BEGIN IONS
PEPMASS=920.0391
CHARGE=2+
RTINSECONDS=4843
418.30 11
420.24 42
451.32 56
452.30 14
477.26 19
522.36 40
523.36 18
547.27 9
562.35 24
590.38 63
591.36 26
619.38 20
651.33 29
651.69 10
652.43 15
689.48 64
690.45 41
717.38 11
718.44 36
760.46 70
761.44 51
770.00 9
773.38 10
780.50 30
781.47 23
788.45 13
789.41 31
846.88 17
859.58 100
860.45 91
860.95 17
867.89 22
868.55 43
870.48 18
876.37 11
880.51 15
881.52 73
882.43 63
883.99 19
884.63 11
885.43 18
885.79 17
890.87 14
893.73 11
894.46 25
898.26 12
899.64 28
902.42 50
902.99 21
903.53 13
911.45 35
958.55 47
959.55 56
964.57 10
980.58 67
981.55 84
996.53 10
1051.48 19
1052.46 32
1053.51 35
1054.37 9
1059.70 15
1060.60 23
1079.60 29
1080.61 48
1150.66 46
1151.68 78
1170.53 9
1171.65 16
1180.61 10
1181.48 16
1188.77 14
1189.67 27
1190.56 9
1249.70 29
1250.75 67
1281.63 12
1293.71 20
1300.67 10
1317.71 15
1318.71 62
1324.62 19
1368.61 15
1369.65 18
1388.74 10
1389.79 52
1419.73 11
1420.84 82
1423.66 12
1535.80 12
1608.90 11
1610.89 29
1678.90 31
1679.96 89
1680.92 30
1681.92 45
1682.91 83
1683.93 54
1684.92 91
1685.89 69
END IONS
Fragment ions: [(451.32, "y1 +K(+304.21)"), (522.36, "y2 +A"), (651.33, "y3 +E"), (780.50, "y4 +E"), (881.52, "y5 +T"), (980.58, "y6 +V"), (1079.60, "y7 +V"), (1150.66, "y8 +A"), (1249.70, "y9 +V"), (1419.73, "y11 +GI"), (420.24, "b1 +(+304.21)-D"), (477.26, "b2 +G"), (590.38, "b3 +I"), (689.48, "b4 +V"), (760.46, "b5 +A"), (859.58, "b6 +V"), (958.55, "b7 +V"), (1059.70, "b8 +T"), (1188.77, "b9 +E"), (1317.71, "b10 +E"), (1388.74, "b11 +A"), (562.35, "a3"), (911.45, "prec-H2O²⁺"), (452.30, "y1 13C"), (523.36, "y2 13C"), (591.36, "b3 13C")]
Leading candidate: (+304.21)-DGIVAVVTEEAK(+304.21) - very strong
Calculated mass: 1838.0646 Da
Backbone bonds with an ion: 11 of 11
From protein: Pyrrolo-quinoline quinone repeat domain-containing protein (KY5_3345c, A0A291QA52)
Neutral mass: 1838.064 Da

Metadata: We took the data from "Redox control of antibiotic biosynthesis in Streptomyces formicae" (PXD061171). organism=Streptomyces formicae. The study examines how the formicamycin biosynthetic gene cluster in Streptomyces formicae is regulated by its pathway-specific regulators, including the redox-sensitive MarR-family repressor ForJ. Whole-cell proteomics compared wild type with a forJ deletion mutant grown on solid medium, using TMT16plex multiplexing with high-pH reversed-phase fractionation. Conditions of this sample: material: whole-cell biomass; medium: SFM agar; time: 5 days growth. Proteins were proteolysed with trypsin. Instrument: Orbitrap Eclipse, CID. Fragments were measured at unit resolution, so match them within 0.5 m/z.